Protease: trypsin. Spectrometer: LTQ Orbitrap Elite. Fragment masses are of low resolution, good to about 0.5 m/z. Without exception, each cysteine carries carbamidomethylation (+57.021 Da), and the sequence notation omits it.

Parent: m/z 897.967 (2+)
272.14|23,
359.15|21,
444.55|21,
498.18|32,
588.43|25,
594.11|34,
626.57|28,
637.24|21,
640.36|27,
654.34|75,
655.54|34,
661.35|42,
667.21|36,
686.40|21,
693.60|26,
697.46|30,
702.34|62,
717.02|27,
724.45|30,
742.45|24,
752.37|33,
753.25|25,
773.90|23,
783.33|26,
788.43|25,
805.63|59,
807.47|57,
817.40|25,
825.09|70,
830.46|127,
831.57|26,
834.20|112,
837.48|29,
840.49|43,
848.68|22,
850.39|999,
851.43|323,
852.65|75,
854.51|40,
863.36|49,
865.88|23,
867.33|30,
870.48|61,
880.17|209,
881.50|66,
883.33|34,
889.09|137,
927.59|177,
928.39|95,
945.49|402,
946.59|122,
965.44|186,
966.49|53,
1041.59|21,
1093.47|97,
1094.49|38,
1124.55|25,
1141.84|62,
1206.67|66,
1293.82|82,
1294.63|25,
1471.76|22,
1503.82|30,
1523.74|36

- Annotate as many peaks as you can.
  498.18 (y3+) | 654.34 (y5+) | 850.39 (y7+) | 965.44 (y8+) | 1093.47 (y9+) | 1206.67 (y10+) | 1293.82 (y11+) | 834.20 (y15++) | 702.34 (b7+) | 830.46 (b8+) | 945.49 (b9+) | 637.24 (y5-NH3+) | 927.59 (b9-H2O+) | 1124.55 (b11-NH3+) | 889.09 (precursor-H2O++) | 655.54 (y5+ 13C) | 831.57 (b8+ 13C) | 851.43 (y7+ 13C) | 946.59 (b9+ 13C) | 966.49 (y8+ 13C) | 1094.49 (y9+ 13C) | 1294.63 (y11+ 13C)

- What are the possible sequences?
  KGSQTSLKDPVGVYCR (99%)

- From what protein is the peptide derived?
  Kinesin-like protein (KIF23, A0A8C0YX46), residues 16 to 31.

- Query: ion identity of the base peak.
  That peak, m/z 850.39, is y7+: the last 7 residues (PVGVYCR), charge 1+.